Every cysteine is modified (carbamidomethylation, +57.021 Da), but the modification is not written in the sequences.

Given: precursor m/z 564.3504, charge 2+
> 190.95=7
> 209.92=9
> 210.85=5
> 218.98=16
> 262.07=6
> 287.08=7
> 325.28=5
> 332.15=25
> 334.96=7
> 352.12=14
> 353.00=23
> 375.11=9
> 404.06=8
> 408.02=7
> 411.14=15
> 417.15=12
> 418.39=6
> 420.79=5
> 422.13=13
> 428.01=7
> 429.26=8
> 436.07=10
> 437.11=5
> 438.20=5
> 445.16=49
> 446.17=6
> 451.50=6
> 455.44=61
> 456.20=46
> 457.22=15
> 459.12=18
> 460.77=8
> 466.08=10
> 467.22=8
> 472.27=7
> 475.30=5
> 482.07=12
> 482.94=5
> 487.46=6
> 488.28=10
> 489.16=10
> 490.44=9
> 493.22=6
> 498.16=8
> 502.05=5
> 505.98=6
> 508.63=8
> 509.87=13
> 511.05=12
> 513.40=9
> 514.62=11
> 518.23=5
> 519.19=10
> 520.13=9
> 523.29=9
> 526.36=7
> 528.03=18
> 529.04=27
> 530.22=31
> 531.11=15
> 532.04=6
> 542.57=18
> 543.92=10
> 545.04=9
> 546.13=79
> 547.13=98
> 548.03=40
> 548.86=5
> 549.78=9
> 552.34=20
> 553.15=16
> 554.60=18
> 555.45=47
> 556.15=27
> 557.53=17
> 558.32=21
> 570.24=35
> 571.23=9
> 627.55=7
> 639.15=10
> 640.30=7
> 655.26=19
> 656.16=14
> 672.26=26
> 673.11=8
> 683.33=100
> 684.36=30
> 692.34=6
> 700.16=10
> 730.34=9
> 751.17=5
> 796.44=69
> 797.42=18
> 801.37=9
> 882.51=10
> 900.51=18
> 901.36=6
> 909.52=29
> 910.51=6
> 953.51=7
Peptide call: FALLLNPLAR (secure, 99%)
PTMs: none
Chemical formula: C54H90N14O12
Calculated monoisotopic mass: 1126.6863 Da
Mass error: -0.0 ppm
Precursor neutral mass: 1126.686 Da
Order not shown by the fragments: F1-A2, P7-L8
What each peak is: 570.24 = y5; 683.33 = y6; 796.44 = y7; 909.52 = y8; 455.44 = y8 2+; 218.98 = b2; 332.15 = b3; 445.16 = b4; 558.32 = b5; 672.26 = b6; 882.51 = b8; 953.51 = b9; 438.20 = y4-H2O; 655.26 = b6-NH3; 190.95 = a2; 417.15 = a4; 555.45 = precursor-H2O 2+; 446.17 = b4 13C; 571.23 = y5 13C; 673.11 = b6 13C; 684.36 = y6 13C; 797.42 = y7 13C; 910.51 = y8 13C

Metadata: Proteins were digested with trypsin. The method of fragmentation was CID. Expect fragment mass errors of up to 0.5 m/z.